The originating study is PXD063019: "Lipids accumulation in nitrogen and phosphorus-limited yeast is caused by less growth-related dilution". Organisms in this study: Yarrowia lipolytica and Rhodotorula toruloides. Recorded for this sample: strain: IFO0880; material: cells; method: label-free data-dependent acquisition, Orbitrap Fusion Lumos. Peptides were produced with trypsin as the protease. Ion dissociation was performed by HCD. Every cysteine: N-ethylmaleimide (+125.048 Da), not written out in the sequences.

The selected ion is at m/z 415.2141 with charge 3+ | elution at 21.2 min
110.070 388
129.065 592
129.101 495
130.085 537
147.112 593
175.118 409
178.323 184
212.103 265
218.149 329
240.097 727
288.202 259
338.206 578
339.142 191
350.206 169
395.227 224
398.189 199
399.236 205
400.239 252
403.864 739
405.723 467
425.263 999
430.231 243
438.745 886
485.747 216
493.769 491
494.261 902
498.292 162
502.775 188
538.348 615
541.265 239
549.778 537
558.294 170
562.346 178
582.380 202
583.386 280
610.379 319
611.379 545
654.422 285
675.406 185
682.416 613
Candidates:
1. [Gln->pyro-Glu]-QQQSNHIHIR, secure
PTMs: cyclisation to pyroglutamate on the N-terminus
Calculated monoisotopic mass: 1242.6218 Da
Precursor mass error: -1.0 ppm
Explained intensity: 48%
Bonds covered: 8 of 9
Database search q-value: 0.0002
Residues the ladder does not order: Q1-Q2
Assignments:
y1 175.118
y2 288.202
y3 425.263
y4 538.348
y5 675.406
y5++ 338.206
y6++ 395.227
y7++ 438.745
y8++ 502.775
b2 240.097
y7-NH3++ 430.231
y8-H2O++ 493.769
y8-NH3++ 494.261
y9-NH3++ 558.294
a2 212.103
SNH internal 339.142
H immonium 110.070